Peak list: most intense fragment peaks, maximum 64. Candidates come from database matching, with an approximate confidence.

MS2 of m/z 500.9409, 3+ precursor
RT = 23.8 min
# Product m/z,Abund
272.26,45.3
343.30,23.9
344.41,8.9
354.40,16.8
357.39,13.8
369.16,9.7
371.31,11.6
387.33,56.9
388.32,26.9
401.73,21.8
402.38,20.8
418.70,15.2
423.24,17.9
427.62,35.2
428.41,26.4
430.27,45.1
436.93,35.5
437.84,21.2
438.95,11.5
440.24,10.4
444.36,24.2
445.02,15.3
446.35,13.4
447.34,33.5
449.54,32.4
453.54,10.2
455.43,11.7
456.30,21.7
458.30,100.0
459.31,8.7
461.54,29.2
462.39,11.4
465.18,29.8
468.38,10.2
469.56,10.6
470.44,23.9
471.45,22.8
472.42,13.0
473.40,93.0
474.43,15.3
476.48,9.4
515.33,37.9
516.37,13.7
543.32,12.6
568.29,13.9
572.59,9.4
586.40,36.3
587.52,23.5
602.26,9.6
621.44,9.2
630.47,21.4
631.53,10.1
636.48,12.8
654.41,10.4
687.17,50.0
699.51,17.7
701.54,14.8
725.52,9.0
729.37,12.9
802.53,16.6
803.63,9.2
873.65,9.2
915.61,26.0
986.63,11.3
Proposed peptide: (ac)-MVLESVVADLLNR
Probability correct: 0.55
Fragment ions: 402.38 [y3] | 427.62 [b8-18^2+] | 515.33 [y4 or b4] | 602.26 [b5] | 630.47 [y5] | 631.53 [y5 M+1] | 701.54 [y6 or b6] | 986.63 [y9 or b9]

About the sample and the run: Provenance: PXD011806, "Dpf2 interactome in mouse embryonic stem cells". Biological source: Mus musculus. Sample details: strain: E14; material: embryonic stem cells; extract: formaldehyde cross-linked FLAG affinity purification eluate, all gel bands. Proteolysis: trypsin. The peptide ions were fragmented by CID; the mass spectrometer was LTQ Orbitrap Velos. Fragment masses are of low resolution, good to about 0.5 m/z.